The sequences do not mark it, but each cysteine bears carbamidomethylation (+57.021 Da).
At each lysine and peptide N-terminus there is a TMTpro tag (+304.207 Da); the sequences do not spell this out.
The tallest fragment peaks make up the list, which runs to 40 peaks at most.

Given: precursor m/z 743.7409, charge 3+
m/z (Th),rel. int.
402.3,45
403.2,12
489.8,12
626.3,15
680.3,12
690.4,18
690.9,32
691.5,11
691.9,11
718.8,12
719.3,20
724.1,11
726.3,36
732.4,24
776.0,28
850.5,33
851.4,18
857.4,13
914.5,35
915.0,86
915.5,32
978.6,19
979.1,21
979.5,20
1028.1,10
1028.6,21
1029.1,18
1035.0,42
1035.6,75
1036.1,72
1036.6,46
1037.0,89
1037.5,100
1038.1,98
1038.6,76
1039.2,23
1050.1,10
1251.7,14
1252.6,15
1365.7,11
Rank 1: ARPHVIGSQEGLYDQVR
Probability correct: 99%
Other candidates: nothing close
Mods: only the fixed ones
Share of listed intensity explained: 36%
Backbone bonds with an ion: 10 of 16
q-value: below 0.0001
From protein: Endonuclease/exonuclease/phosphatase domain-containing protein (KY5_0895, A0A291Q320)
Precursor neutral mass: 2228.201 Da
Order taken from the database: A1-H4, V5-I6, S8-Q9, Q15-V16
Annotation: y3 (402.3), y5 (680.3), y7 (850.5), y8 (979.5), y11 (1251.7), y13^2 (732.4), b6^2 (489.8), b7 (1035.6), b10^2 (690.9), b11^2 (719.3), b13^2 (857.4), b14^2 (915.0), b16^2 (1028.1), y11^2 or b9^2 (626.3), b6 or b15^2 (978.6), y3+i (403.2), y7+i (851.4)

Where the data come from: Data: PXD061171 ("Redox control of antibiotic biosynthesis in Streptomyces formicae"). The sample is from Streptomyces formicae. Digested with trypsin. Mass spectrometer: Orbitrap Eclipse. Fragmentation method: CID. The fragment scans are low resolution (about ±0.5 m/z).